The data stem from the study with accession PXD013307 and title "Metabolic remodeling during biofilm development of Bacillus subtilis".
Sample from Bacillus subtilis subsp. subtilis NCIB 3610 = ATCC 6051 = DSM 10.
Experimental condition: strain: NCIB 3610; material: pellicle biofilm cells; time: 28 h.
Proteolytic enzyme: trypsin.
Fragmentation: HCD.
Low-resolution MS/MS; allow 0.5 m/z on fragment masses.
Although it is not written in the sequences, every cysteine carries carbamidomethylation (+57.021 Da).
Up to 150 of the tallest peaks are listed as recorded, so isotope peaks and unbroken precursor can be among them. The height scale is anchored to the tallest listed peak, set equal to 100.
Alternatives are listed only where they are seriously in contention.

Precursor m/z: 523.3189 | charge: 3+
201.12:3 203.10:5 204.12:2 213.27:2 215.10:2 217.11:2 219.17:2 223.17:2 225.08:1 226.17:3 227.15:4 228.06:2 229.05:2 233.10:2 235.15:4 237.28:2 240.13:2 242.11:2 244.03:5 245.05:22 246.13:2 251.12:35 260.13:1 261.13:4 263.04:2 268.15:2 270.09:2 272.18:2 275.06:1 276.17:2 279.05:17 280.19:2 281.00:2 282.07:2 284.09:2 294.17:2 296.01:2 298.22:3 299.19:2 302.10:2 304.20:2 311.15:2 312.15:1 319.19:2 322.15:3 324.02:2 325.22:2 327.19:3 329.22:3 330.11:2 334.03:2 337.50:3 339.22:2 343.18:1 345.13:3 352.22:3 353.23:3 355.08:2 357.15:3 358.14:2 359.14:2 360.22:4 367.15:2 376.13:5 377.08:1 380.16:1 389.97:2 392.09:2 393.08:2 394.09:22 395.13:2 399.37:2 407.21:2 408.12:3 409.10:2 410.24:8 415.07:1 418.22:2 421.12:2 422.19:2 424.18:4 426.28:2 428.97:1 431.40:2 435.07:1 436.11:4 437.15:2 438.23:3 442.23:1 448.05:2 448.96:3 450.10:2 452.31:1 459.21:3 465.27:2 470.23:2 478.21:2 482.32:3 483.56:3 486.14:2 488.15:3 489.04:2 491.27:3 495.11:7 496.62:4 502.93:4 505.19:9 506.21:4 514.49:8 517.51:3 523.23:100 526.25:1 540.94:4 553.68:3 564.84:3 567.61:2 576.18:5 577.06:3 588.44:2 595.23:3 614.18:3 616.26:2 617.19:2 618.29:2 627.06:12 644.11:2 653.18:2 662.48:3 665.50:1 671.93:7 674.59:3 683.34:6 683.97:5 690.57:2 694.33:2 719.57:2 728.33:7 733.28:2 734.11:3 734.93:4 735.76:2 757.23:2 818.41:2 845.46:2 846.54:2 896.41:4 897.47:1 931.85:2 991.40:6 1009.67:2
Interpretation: TTLTAAITTVLHK[Butyryl]K
Probability: 80%
Not ruled out: TTLTAAITTVLHKK[Butyryl] [10%]
Protein's organism: Bacillus subtilis
Interpreted peaks, assuming the first: 203.10: b2+, 345.13: y2+, 448.96: y7++, 488.15: b5+, 505.19: y8++, 540.94: y9++, 576.18: y10++, 595.23: y4+, 627.06: y11++, 683.34: y12++, 694.33: y5+, 734.11: y13++, 896.41: y7+, 897.47: y7+ isotope